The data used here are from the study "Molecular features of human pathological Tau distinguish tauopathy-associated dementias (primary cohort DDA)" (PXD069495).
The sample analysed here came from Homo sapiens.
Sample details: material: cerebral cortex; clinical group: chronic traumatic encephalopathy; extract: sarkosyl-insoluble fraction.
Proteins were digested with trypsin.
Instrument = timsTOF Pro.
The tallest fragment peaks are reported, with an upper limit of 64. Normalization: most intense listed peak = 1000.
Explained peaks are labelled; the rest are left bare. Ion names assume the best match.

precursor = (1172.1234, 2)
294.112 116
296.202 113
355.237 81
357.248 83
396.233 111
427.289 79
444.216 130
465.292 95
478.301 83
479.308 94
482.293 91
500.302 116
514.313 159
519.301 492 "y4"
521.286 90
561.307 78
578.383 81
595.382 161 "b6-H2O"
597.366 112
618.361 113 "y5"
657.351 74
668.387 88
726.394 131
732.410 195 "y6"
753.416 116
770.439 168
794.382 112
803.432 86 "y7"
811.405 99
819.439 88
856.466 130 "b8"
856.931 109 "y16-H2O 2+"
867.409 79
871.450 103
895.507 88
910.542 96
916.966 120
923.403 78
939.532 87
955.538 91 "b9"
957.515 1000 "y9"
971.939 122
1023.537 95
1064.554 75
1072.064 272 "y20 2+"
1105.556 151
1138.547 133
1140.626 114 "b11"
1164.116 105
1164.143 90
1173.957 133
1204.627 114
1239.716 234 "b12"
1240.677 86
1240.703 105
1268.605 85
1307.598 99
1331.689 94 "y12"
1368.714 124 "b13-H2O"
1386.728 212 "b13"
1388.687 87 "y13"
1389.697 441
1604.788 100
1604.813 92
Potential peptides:
1. LSVLTVQDVGQVM[+15.9949]PGANVC[+71.0371]VVK	very strong
Modifications: oxidation on M13 and propionamide on C19
Calculated mass: 2342.2338 Da
Explained intensity: 40%
Cleavages seen: 11 of 21
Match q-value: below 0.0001
Protein match: Disco-interacting protein 2 homolog A (DIP2A, Q14689)
Position in protein: 711-732
Species: Homo sapiens
Neutral mass: 2342.232 Da
Order not shown by the fragments: L1-S2, V3-D8, P14-G15, C19-K22